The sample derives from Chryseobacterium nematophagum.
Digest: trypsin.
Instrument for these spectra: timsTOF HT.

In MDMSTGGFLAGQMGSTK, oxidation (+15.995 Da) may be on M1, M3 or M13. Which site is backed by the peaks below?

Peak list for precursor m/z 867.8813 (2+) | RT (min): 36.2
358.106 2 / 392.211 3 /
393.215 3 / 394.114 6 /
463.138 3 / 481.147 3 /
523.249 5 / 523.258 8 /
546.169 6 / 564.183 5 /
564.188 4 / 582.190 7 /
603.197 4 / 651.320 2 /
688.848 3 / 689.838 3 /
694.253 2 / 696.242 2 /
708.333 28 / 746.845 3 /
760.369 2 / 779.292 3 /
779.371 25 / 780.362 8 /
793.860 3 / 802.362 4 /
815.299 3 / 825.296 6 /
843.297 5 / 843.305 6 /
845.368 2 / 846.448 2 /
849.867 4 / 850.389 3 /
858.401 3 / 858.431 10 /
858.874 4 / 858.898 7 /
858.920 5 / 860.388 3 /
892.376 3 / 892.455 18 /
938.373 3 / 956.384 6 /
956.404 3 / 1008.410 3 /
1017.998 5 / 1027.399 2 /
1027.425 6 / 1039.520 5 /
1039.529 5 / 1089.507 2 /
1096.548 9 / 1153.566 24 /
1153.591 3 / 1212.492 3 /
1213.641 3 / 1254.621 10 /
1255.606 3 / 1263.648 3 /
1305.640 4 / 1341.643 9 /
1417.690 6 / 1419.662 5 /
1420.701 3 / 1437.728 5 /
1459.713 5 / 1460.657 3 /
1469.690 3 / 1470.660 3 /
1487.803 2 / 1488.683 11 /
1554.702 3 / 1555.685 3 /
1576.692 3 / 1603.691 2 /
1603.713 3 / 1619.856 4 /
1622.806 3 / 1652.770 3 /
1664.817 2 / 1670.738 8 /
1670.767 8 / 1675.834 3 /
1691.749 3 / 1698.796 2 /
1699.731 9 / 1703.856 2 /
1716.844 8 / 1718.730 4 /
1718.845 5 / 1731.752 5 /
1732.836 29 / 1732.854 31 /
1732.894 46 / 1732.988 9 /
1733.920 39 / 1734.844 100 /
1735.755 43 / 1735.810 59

The site turns out to be M3: MDM[+15.9949]STGGFLAGQMGSTK. A fit to y16 2+ at 802.362, y15 at 1488.683 and y16 at 1603.713 is obtained with M3 and not with M1. The site that agrees with y7 at 708.333, y8 at 779.371 and y12 at 1153.566 is M3 and not M13.

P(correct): 98%
Explained peaks: 392.211 -> y4, 523.258 -> y5, 651.320 -> y6, 708.333 -> y7, 779.371 -> y8, 892.455 -> y9, 1039.520 -> y10, 1096.548 -> y11, 1153.566 -> y12, 1254.621 -> y13, 1341.643 -> y14, 1488.683 -> y15, 1603.713 -> y16, 802.362 -> y16 2+, 394.114 -> b3, 481.147 -> b4, 582.190 -> b5, 696.242 -> b7, 843.305 -> b8, 956.384 -> b9, 1027.425 -> b10, 1212.492 -> b12, 1470.660 -> y15-H2O, 793.860 -> y16-NH3 2+, 463.138 -> b4-H2O, 564.183 -> b5-H2O, 825.296 -> b8-H2O, 938.373 -> b9-H2O, 858.874 -> precursor-H2O 2+